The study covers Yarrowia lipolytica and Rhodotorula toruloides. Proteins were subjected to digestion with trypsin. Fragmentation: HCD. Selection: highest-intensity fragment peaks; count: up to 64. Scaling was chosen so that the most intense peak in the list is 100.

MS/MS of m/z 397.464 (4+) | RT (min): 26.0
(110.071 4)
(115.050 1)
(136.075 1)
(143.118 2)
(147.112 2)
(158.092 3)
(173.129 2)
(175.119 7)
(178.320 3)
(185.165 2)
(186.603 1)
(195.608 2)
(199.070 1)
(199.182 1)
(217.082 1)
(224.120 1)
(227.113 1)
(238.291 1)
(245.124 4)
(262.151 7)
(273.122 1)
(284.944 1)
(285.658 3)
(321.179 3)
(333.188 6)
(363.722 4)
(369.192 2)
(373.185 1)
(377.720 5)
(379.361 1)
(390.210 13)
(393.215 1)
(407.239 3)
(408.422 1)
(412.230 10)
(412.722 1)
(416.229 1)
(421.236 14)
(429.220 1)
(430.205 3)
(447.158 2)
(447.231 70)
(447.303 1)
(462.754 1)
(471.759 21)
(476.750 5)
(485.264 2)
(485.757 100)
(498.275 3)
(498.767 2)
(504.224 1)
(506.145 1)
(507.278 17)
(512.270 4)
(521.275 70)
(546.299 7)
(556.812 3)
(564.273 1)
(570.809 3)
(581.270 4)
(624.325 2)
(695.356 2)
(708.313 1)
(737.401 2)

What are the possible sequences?
#1 RRAGEALSEAVGGASR (99%)

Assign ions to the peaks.
115.050,GG internal
158.092,y1-NH3+
175.119,y1+
186.603,y4-H2O++
195.608,y4++
199.070,SE-H2O internal
217.082,SE internal
224.120,y5++
245.124,y2-NH3+
262.151,y2+
285.658,b5++
321.179,b6++
333.188,y3+
373.185,y4-NH3+
377.720,b7++
390.210,y4+
412.230,b8-H2O++
412.722,b8-NH3++
421.236,b8++
429.220,y5-H2O+
430.205,y5-NH3+
447.231,y5+
476.750,b9-H2O++
485.757,b9++
512.270,b10-H2O++
521.275,b10++
546.299,y6+
570.809,b11++
624.325,b6-NH3+
737.401,b7-NH3+

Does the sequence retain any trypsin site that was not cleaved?
n = 2; after R1 and R2.

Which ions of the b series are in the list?
b5, b6, b7, b8, b9, b10 and b11.